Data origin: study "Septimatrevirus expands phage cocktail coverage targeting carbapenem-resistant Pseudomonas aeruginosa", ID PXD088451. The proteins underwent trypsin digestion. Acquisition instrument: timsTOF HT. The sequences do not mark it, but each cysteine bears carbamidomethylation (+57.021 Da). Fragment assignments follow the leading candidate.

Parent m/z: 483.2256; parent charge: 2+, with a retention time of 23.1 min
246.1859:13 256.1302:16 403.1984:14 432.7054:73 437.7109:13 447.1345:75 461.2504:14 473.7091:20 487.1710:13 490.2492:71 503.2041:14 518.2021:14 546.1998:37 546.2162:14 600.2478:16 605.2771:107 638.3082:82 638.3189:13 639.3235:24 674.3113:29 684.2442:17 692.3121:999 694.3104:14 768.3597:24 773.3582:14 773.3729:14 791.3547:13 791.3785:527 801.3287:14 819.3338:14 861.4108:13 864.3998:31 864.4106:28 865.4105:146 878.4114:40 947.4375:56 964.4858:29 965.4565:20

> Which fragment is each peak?
  246.1859 y2 +VK
  490.2492 y4 +DE
  605.2771 y5 +D
  692.3121 y6 +S
  791.3785 y7 +V
  878.4114 y8 +S
  819.3338 b8
  674.3113 y6-H2O
  773.3729 y7-H2O
  256.1302 b3-H2O
  801.3287 b8-H2O
  447.1345 internal-SDDE

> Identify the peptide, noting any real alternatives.
  SSVSDDEVK (prob. 99%)

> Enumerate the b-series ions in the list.
b8.